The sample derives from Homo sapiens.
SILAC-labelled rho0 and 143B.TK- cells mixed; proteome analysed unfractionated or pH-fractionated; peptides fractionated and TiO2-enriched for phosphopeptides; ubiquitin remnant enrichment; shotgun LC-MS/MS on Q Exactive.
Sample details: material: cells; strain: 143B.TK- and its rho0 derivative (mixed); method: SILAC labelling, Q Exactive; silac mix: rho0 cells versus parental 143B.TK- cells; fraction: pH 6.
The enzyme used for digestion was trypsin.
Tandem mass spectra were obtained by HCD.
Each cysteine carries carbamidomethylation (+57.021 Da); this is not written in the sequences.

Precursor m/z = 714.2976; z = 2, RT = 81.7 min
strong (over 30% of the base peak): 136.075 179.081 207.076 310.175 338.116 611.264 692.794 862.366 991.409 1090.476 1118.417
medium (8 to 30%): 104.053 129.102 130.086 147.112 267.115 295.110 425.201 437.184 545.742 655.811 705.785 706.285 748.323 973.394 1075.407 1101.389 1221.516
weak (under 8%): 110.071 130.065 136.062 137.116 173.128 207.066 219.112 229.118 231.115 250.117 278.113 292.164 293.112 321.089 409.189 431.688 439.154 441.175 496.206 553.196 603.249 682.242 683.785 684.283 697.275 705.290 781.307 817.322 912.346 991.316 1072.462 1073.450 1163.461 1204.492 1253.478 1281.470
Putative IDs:
  (carb)-YMVENHGEDYK (prob. 99%)
Mods: carbamylation on the N-terminus
Monoisotopic mass: 1426.5823 Da
Precursor error: -1.2 ppm
Source protein: Nucleolar protein 16 (NOP16, Q9Y3C1)
Residues: 121-131
Precursor neutral mass: 1426.581 Da
Residues the ladder does not order: G7-E8
Matched peaks:
mz,ion
310.175,y_2
207.076,b_1
338.116,b_2
611.264,y_5
991.409,y_8
1090.476,y_9
136.075,imm Y
179.081,a_1
1118.417,b_9
862.366,y_7
147.112,y_1
129.102,y_1-H2O
545.742,y_9++
706.285,parent-NH3++ isotope
705.785,parent-NH3++
437.184,b_3
748.323,y_6
130.086,y_1-NH3
1221.516,y_10
104.053,imm M
1101.389,b_9-NH3
425.201,y_3
973.394,y_8-H2O
496.206,y_8++
1281.470,b_10
705.290,parent-H2O++
431.688,y_7++
229.118,internal VE
817.322,b_6
110.071,imm H
292.164,y_2-H2O
439.154,internal HGED
1072.462,y_9-H2O
1073.450,y_9-NH3
231.115,internal MV
1204.492,y_10-NH3
1253.478,a_10
409.189,a_3